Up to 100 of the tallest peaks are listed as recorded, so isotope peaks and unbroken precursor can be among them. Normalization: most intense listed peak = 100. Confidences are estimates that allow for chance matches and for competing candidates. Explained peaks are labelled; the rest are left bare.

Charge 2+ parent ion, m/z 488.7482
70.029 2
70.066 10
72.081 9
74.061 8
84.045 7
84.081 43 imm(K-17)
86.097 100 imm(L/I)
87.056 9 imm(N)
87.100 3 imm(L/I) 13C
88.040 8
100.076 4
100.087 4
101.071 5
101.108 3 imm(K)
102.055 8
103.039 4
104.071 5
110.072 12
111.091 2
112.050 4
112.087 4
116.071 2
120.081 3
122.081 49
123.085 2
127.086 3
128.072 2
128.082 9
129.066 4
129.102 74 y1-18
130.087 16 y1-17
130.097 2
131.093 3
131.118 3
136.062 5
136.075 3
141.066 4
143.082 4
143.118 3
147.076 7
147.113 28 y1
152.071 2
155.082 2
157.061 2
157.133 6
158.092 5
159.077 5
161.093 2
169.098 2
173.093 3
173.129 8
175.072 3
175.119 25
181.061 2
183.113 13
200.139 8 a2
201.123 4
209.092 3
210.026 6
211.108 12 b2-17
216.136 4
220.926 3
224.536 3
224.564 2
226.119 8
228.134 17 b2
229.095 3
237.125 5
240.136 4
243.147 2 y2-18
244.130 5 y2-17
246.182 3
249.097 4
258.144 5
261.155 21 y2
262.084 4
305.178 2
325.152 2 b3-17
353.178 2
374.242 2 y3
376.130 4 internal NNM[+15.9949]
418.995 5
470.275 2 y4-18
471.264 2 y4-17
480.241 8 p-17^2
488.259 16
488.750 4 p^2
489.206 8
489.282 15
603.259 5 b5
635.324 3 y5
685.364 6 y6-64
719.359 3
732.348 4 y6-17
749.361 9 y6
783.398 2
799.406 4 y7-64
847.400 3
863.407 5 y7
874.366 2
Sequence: LNNM[+15.9949]NINK
Reliability: high, 99%
Formula: C39H69N13O14S
Mass error: +1.1 ppm
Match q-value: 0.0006
Protein match: Small ribosomal subunit protein uS3m (VAR1, P02381)
Residues: 127-134
Protein's organism: Saccharomyces cerevisiae

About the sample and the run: Species listed for the study: Chlamydomonas reinhardtii and Saccharomyces cerevisiae. Experimental condition: material: cell lysate; medium: full medium with 2% glucose; extract: GFP-Trap co-immunoprecipitation, on-bead tryptic digest. Protease: trypsin. The mass spectrometer used for acquisition was Q Exactive HF. Fragment m/z values are singly charged equivalents where a charge could be assigned, and as recorded otherwise.